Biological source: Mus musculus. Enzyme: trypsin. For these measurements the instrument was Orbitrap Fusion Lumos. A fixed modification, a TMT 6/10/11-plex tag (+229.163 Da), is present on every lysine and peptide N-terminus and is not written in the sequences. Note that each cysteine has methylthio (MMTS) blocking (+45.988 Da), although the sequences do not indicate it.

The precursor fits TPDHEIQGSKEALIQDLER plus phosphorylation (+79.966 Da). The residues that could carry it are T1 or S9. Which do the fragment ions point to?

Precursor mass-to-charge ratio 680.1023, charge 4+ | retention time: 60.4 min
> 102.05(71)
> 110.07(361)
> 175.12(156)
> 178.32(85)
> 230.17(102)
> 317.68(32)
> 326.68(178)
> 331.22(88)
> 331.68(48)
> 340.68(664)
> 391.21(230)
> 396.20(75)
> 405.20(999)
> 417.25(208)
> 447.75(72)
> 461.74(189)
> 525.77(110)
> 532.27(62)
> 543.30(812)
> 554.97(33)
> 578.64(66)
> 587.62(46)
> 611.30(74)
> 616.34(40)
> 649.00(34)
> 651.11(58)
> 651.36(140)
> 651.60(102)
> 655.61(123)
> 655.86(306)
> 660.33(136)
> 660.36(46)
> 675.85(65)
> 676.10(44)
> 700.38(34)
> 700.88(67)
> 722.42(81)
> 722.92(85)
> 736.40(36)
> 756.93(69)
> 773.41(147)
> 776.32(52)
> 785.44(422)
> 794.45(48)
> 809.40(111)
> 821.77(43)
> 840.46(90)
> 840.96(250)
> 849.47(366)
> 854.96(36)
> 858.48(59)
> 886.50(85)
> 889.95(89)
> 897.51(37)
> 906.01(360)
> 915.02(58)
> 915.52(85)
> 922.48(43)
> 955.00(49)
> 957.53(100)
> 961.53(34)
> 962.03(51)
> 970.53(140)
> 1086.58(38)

Answer: S9 (TPDHEIQGS(+79.97)KEALIQDLER). A modification at S9 accounts for b4 2+ at 340.68, b5 2+ at 405.20 and b3 at 543.30, whereas one at T1 does not.

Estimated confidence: almost certain
Peak labels: 102.05 Imm-E; 110.07 Imm-H; 175.12 y1; 230.17 intact tag; 331.22 b1; 331.68 b4-H2O 2+; 340.68 b4 2+; 396.20 b5-H2O 2+; 405.20 b5 2+; 417.25 y3; 461.74 b6 2+; 525.77 b7 2+; 532.27 y4; 543.30 b3; 587.62 b11 3+; 611.30 b12 3+; 649.00 b13 3+; 655.61 precursor-H3PO4 4+; 655.86 precursor-H3PO4 4+ 13C; 660.33 y5; 675.85 precursor-NH3 4+; 676.10 precursor-NH3 4+ 13C; 722.42 y10 2+; 722.92 y10 2+ 13C; 756.93 y11-H3PO4 2+; 773.41 y6; 785.44 y12-H3PO4 2+; 809.40 b5; 849.47 y13-H3PO4 2+; 886.50 y7; 889.95 y13-NH3 2+; 906.01 y14-H3PO4 2+; 922.48 b6; 955.00 y14 2+; 957.53 y8; 970.53 y15-H3PO4 2+; 1086.58 y9